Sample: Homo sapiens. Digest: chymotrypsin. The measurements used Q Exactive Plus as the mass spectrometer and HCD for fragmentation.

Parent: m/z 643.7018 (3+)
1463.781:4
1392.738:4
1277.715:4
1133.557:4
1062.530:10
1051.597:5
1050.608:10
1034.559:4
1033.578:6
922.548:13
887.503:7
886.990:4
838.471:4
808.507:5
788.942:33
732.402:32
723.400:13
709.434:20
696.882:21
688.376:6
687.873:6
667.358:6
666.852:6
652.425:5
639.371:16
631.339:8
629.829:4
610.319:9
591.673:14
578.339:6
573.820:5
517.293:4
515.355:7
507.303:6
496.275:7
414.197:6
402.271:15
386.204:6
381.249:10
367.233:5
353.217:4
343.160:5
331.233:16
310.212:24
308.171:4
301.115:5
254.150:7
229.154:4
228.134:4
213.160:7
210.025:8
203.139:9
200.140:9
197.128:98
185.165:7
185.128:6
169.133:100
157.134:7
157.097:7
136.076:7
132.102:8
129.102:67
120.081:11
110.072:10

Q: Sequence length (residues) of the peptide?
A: A total of 20 residues.

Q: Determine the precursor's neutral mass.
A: 1928.084 Da, i.e. (m/z − 1.00728) × 3.

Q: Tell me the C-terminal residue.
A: The residue is leucine or isoleucine (L/I).

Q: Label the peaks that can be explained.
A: 110.072 is H immonium; 129.102 is a2; 132.102 is y1; 157.097 is b2; 169.133 is internal VP-CO; 185.128 is y2-H2O; 185.165 is internal VI-CO; 197.128 is internal VP; 200.140 is internal AK; 203.139 is y2; 213.160 is internal VI; 228.134 is internal GGI; 254.150 is b3; 301.115 is internal ADGG; 308.171 is internal GHI; 310.212 is internal PVI; 331.233 is y3; 343.160 is internal DGGI; 353.217 is b4; 381.249 is internal PVIA; 402.271 is y4; 496.275 is internal PVIAD; 515.355 is y5; 517.293 is y10-NH3^2; 591.673 is y18^3; 639.371 is y13^2; 687.873 is y14-H2O^2; 688.376 is y14-NH3^2; 696.882 is y14^2; 709.434 is y7; 723.400 is y15-H2O^2; 732.402 is y15^2; 788.942 is y16^2; 808.507 is y8; 838.471 is y17^2; 922.548 is y9; 1033.578 is y10-NH3; 1050.608 is y10; 1277.715 is y13; 1463.781 is y15

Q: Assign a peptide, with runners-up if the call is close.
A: GVPVIADGGIQNVGHIAKAL [high]